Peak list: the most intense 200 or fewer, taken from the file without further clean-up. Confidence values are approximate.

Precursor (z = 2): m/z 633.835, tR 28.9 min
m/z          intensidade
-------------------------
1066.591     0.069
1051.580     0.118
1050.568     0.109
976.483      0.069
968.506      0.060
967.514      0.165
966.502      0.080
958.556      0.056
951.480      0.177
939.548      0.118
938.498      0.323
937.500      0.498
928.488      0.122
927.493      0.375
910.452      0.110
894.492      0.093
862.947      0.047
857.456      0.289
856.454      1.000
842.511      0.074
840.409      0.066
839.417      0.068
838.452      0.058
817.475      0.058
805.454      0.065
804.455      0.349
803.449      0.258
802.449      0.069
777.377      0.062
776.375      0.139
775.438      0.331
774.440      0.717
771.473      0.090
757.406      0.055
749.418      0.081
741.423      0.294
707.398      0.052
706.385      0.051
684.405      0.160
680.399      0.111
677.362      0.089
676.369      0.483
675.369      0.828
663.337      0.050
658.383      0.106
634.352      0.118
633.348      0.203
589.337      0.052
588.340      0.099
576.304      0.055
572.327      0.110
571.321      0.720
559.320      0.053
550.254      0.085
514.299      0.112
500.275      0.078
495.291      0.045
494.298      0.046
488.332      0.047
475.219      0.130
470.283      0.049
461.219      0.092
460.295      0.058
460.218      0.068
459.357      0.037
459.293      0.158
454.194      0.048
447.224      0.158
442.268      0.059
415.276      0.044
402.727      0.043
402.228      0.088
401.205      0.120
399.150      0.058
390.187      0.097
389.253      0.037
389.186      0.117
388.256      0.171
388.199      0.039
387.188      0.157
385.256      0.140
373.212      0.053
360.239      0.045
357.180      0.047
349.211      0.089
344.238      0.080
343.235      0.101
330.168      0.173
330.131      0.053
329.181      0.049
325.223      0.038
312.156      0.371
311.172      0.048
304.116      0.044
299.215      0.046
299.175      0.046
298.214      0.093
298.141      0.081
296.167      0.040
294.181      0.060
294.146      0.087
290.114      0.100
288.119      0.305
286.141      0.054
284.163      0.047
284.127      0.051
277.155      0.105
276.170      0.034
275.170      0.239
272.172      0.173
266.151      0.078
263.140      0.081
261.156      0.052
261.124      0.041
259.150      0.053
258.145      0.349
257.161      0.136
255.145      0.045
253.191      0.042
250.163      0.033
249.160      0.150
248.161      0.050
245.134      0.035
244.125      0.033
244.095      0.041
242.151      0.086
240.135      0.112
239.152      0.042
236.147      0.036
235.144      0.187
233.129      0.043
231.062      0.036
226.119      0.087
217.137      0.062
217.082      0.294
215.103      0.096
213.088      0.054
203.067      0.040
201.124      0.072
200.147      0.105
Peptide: ESLYVSEAIQK [confident, 99%]
PTMs: none | Backbone bonds with an ion: 8 of 10 | Neutral mass: 1265.655 Da | Residues whose order the peaks leave open: E1-S2, Q10-K11
Marked peaks: b2 (217.082) | y2-H2O (257.161) | y2-NH3 (258.145) | y2-NH3 iso1 (259.150) | y2 (275.170) | SEA internal (288.119) | b3-H2O (312.156) | y6-H2O++ (329.181) | b3 (330.168) | VSEA internal (387.188) | y3 (388.256) | SEAI internal (401.205) | y4-NH3 (442.268) | y4 (459.293) | y4 iso1 (460.295) | b4-H2O (475.219) | y5 (588.340) | y6 (675.369) | y6 iso1 (676.369) | y7-NH3 (757.406) | y7 (774.440) | y7 iso1 (775.438) | y8 (937.500) | y8 iso1 (938.498) | y9 (1050.568) | y9 iso1 (1051.580)

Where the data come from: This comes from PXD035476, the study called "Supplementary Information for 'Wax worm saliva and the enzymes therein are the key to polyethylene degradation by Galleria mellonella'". The sample was obtained from Galleria mellonella. Sample conditions: material: saliva; time: larva; medium: beeswax. Peptides were generated by digestion with trypsin. Tandem mass spectra were obtained on Q Exactive HF.